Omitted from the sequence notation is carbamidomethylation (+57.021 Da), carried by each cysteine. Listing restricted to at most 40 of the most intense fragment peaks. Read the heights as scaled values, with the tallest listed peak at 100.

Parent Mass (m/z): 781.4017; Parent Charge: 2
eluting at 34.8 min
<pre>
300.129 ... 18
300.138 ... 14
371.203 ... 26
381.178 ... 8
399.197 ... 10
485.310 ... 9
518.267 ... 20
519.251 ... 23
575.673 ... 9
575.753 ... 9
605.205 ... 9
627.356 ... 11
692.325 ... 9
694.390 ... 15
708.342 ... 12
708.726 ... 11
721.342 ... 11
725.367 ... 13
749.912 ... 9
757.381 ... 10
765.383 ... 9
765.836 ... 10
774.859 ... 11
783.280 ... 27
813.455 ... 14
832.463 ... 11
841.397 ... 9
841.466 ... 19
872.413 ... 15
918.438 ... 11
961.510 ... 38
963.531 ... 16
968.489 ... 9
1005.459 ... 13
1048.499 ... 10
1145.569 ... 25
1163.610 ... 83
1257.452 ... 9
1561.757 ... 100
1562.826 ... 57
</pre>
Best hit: GQNVPVVFFNKEPS (confidence 0.60)
Annotated peaks:
| m/z | ion |
|---|---|
| 300.129 | b3+ |
| 371.203 | a4+ |
| 399.197 | b4+ |
| 519.251 | internal FNKE |
| 694.390 | b7+ |
| 721.342 | y6+ |
| 813.455 | a8+ |
| 841.466 | b8+ |
| 1163.610 | y10+ |

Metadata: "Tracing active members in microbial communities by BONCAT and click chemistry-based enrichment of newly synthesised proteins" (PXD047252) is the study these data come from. The study's record names Saccharomyces cerevisiae and Escherichia coli str. K-12 substr. W3110. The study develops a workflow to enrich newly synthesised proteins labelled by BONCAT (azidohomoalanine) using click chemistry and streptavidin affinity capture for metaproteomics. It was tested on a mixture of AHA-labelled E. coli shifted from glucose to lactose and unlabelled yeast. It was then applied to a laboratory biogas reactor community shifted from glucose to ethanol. Peptides were generated by digestion with trypsin. Instrument used: Bruker Daltonics timsTOF series.